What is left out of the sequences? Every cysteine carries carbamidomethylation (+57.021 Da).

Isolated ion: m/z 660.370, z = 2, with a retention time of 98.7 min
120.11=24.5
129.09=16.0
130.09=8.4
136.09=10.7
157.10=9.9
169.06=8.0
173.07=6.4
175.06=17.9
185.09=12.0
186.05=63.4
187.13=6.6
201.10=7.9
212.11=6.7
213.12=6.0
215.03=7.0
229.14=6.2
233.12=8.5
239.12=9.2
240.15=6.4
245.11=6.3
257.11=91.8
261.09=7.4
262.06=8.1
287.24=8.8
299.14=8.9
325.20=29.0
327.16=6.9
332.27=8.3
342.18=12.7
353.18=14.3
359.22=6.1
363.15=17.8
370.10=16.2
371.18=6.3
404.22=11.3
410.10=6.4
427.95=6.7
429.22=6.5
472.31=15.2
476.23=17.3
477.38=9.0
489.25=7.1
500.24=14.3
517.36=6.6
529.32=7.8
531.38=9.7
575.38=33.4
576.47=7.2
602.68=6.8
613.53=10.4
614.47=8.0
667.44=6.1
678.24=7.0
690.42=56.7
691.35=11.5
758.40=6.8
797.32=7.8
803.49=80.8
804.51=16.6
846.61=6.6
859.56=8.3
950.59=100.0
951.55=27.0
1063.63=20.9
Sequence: ANALFLDVLTSR (high)
Modifications: none
Bond coverage: 10 of 11
Neutral mass: 1318.725 Da
Residues whose order the peaks leave open: A1-N2
Peak identities:
950.59	y8
257.11	b3
803.49	y7
186.05	b2
690.42	y6
575.38	y5
951.55	y8 isotope
120.11	imm. F
1063.63	y9
175.06	y1
363.15	y3
476.23	y4
804.51	y7 isotope
370.10	b4
353.18	b4-NH3
500.24	b5-NH3
342.18	a4
691.35	y6 isotope
157.10	y1-H2O
239.12	b3-H2O
262.06	y2
169.06	b2-NH3
576.47	y5 isotope
489.25	a5
517.36	b5
245.11	y2-NH3
229.14	a3

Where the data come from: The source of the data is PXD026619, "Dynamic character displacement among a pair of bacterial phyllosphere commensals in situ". The study covers Rhizobium sp. Leaf68 and Sphingomonas sp. Leaf257. The sample was digested using trypsin. Mass spectrometer: Orbitrap Fusion. Fragmentation method: HCD. Low-resolution MS/MS; allow 0.5 m/z on fragment masses.